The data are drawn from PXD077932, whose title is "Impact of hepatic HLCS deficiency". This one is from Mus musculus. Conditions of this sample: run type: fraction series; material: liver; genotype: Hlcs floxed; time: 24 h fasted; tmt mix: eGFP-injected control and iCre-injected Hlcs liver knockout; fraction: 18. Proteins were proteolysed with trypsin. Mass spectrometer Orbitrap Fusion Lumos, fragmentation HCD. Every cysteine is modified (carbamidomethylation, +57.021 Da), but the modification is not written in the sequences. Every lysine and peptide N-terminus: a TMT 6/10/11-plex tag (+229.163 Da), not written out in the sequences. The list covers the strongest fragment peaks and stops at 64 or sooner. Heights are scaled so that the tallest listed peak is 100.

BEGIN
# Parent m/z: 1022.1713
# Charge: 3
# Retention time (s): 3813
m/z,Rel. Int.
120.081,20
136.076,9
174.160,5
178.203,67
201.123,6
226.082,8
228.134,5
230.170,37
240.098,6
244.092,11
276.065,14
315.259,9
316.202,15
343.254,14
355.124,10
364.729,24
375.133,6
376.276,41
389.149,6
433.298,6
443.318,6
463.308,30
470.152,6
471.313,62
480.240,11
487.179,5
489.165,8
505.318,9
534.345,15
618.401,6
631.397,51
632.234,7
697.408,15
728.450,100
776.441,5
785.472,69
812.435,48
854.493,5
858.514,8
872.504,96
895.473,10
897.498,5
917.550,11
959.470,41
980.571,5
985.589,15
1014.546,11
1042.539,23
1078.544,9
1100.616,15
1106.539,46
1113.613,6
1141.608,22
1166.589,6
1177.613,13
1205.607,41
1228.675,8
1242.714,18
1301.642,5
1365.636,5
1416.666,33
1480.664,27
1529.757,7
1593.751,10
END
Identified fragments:
mz,ion
728.450,y5+
872.504,y7+
785.472,y6+
471.313,b2+
631.397,y4+
812.435,b5+
1106.539,b7+
959.470,b6+
376.276,y1+
1205.607,b8+
230.170,tag ion
1416.666,b10-CH4SO+
463.308,y2+
1480.664,b10+
364.729,y5++
1042.539,b7-CH4SO+
1141.608,b8-CH4SO+
120.081,immonium F
697.408,b4+
985.589,y8+
316.202,y4++
1100.616,y9+
534.345,y3+
343.254,b1+
276.065,int CD
1177.613,a8+
244.092,int NE
1593.751,b11+
895.473,b6-CH4SO+
1078.544,a7+
315.259,a1+
489.165,int PEDM[Oxidation]
226.082,int NE-H2O
1228.675,y10+
1529.757,b11-CH4SO+
443.318,a2+
389.149,int CDI
201.123,int IS
375.133,int VCD
1301.642,b9-CH4SO+
1365.636,b9+
854.493,y7-H2O+
228.134,int IN
487.179,int NEQD
Leading candidate: IQPEDM[Oxidation]FVCDINEQDISGPPASK (confidence 99%)
Molecular formula: C126[13C]8H212N30[15N]2O45S2
Precursor mass error: -0.5 ppm
Matched intensity: 83%
Species: Mus musculus
Stretches of unproven order: P3-E4, N12-E13